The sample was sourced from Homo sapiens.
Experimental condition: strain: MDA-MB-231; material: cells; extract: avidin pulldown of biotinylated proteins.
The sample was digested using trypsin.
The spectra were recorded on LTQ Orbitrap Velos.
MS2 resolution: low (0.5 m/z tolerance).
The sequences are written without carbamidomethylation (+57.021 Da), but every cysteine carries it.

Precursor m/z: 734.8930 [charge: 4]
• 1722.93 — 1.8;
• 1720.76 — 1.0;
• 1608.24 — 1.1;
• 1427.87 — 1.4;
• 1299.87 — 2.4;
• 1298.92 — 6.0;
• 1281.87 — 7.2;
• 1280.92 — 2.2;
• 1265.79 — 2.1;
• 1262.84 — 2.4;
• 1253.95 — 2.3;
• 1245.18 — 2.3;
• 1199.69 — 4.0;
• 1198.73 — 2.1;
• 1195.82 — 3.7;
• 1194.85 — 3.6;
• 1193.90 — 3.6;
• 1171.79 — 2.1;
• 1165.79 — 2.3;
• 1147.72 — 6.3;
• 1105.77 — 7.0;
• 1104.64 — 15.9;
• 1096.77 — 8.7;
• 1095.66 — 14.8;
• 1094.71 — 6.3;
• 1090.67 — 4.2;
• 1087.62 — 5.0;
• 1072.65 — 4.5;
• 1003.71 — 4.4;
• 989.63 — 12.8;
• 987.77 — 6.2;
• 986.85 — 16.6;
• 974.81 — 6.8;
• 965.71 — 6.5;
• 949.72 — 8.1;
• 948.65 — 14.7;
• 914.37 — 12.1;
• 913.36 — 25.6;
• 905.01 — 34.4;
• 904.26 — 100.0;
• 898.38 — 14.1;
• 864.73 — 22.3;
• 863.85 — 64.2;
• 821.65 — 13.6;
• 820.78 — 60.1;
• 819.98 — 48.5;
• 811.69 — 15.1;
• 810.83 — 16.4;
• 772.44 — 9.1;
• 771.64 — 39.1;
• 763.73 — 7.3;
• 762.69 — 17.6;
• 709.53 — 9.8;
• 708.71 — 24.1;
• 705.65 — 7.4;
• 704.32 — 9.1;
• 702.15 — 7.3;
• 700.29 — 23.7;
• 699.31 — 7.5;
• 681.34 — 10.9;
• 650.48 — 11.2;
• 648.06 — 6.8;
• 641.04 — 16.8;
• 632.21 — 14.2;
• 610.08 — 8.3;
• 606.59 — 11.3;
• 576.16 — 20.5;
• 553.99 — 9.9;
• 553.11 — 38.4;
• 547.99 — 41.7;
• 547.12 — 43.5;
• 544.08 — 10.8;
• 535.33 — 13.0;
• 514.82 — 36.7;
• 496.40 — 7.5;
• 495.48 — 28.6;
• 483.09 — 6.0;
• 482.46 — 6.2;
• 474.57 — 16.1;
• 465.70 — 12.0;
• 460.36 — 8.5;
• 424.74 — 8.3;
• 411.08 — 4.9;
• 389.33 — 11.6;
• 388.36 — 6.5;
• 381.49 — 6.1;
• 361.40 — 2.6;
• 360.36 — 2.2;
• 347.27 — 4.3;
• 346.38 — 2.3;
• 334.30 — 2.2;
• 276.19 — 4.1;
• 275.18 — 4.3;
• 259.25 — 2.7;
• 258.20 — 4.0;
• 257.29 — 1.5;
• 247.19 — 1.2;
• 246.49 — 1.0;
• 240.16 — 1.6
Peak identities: y4++ = 258.20, y8+ = 989.63, y8++ = 495.48, y9+ = 1104.64, y9++ = 553.11, y13++ = 771.64, y13+++ = 514.82, y14++ = 819.98, y14+++ = 547.12, y15++ = 863.85, y15+++ = 576.16, y16++ = 913.36, y17++ = 986.85, b11++ = 606.59, b12+ = 1298.92, b18++ = 974.81, y9-NH3+ = 1087.62, b9-NH3+ = 948.65, b10-H2O+ = 1094.71, b10-NH3+ = 1095.66, y24+++ or y16-H2O++ = 904.26, b9-NH3+ isotope = 949.72, b10-NH3+ isotope = 1096.77, y9+ isotope = 1105.77, b12+ isotope = 1299.87
Plausible peptides:
1. QVAVRPQSVFVSPPPKDN(deam)NLSCALRR, probability 95%
Mods: deamidation on N18; Elemental formula: C127H210N40O38S; Monoisotopic mass: 2935.5450 Da; Bond coverage: 8 of 25; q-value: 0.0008; Organism: Homo sapiens; Order taken from the database: Q1-V9, P14-D17, N19-C22, A23-R26